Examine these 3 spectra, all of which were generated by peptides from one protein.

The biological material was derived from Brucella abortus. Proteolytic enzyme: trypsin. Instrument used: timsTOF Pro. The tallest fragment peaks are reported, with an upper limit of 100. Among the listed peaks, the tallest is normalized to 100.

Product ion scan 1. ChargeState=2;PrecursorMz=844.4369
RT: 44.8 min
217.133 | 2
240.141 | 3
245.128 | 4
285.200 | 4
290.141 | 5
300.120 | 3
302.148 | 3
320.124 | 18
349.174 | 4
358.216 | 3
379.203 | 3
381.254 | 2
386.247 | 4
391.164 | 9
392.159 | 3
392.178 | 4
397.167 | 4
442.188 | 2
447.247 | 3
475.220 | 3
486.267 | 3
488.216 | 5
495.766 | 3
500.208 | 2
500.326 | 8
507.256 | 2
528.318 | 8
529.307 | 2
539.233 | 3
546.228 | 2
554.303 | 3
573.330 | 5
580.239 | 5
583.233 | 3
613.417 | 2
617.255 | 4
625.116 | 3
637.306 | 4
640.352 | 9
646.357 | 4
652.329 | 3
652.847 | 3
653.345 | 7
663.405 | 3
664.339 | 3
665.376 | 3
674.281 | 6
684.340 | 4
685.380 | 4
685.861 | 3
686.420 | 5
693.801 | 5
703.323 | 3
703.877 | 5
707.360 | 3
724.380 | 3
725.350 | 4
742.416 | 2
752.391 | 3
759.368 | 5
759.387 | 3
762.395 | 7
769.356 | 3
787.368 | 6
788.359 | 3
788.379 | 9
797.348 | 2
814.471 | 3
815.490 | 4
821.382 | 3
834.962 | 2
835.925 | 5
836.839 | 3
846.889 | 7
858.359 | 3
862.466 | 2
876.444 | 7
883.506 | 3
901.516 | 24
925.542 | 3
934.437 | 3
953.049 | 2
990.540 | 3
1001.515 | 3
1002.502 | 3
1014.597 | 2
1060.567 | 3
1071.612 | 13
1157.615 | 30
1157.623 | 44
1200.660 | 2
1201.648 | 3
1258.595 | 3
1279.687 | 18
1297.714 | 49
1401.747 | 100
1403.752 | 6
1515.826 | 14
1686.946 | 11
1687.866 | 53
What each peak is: y2 at 290.141; b3 at 320.124; b4 at 391.164; b5 at 488.216; y5 at 573.330; b6 at 617.255; y12-H2O 2+ at 640.352; b7 at 674.281; y6 at 686.420; a8 at 759.368; y15-NH3 2+ at 762.395; b8-H2O at 769.356; b8 at 787.368; y7 at 814.471; prec-NH3 2+ at 835.925; y8-H2O at 883.506; y8 at 901.516; y9 at 1014.597; y10 at 1071.612; y11 at 1200.660; y12-H2O at 1279.687; y12 at 1297.714; prec at 1687.866
Sequence: FGDAPEGISQLLLGDR
How sure: firm
Likely co-fragmented peptide: GLLPFPAINVNDSVTK (2+), giving b5 at 528.318; y8 at 876.444; y10 at 1060.567; y11 at 1157.615; y13 at 1401.747

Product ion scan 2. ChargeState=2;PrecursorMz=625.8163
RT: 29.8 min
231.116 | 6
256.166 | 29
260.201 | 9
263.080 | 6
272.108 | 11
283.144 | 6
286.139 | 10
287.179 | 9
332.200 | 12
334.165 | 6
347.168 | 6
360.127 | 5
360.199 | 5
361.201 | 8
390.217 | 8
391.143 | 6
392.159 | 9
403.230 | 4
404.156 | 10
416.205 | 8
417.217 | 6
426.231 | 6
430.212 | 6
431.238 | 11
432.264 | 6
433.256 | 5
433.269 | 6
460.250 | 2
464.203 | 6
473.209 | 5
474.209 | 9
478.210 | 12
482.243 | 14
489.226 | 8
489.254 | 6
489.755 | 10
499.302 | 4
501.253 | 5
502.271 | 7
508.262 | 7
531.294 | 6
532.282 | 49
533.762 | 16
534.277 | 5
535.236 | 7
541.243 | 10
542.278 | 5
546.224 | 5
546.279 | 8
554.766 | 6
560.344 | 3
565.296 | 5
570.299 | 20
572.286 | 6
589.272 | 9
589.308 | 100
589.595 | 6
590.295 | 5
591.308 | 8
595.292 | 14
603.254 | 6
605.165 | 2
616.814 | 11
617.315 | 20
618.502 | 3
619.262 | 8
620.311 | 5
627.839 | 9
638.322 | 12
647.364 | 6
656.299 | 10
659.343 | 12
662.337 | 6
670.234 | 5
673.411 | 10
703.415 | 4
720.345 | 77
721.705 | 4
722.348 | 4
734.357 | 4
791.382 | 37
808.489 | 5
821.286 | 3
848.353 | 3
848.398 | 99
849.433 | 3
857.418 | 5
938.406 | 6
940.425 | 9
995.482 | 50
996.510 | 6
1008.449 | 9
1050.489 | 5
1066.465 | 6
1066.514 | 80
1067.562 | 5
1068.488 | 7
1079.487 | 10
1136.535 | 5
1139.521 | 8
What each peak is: b3 at 256.166; internal-IAF at 332.200; y3 at 360.199; b4 at 403.230; y4 at 431.238; b5 at 460.250; y10-H2O 2+ at 489.226; b6 at 531.294; y5 at 532.282; y11 2+ at 533.762; y6-NH3 at 572.286; y6 at 589.308; y12 2+ at 590.295; prec-H2O 2+ at 616.814; prec-NH3 2+ at 617.315; b7 at 662.337; y7 at 720.345; y8 at 791.382; y9 at 848.398; y10 at 995.482; y11 at 1066.514
Sequence: AIAFGAMGTAGQR
How sure: firm

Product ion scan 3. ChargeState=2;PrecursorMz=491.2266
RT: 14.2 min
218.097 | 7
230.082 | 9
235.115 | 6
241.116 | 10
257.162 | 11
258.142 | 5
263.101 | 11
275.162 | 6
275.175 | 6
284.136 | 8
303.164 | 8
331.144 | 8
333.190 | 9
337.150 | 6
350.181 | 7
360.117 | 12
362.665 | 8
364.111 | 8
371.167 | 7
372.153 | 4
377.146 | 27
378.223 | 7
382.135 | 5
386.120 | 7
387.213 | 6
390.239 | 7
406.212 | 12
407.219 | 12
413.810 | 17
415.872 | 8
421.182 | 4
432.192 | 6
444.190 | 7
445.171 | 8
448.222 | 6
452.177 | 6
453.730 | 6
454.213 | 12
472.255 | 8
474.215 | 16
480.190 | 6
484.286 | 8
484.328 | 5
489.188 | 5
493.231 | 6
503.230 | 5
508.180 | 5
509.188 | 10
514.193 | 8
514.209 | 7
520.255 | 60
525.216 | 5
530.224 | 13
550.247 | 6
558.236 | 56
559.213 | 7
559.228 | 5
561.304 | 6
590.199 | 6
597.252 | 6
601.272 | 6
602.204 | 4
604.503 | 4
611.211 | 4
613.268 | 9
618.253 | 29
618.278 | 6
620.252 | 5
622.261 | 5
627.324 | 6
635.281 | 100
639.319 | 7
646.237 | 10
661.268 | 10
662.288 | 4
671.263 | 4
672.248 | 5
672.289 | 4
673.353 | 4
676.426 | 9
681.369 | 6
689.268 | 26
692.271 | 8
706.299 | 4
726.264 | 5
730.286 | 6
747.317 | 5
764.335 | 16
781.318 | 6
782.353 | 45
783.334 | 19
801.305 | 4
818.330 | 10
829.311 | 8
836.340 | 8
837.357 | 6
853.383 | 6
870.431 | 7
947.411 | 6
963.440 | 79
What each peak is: y2-H2O at 257.162; y2-NH3 at 258.142; y2 at 275.175; internal-FDN at 377.146; y3 at 406.212; b4-H2O at 444.190; b4-NH3 at 445.171; y4-NH3 at 503.230; y4 at 520.255; b5-H2O at 558.236; b5-NH3 at 559.213; y5-NH3 at 618.253; y5 at 635.281; b6-H2O at 689.268; y6-H2O at 764.335; y6 at 782.353; y7 at 853.383
Sequence: QAFDNMQK
How sure: firm

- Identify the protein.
  aldehyde dehydrogenase (NAD(+)) (BruAb2_0325, Q579C7).

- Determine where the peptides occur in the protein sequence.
  FGDAPEGISQLLLGDR (208-223), AIAFGAMGTAGQR (285-297), QAFDNMQK (344-351).

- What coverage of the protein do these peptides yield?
  7%, that is 37 of 500 residues.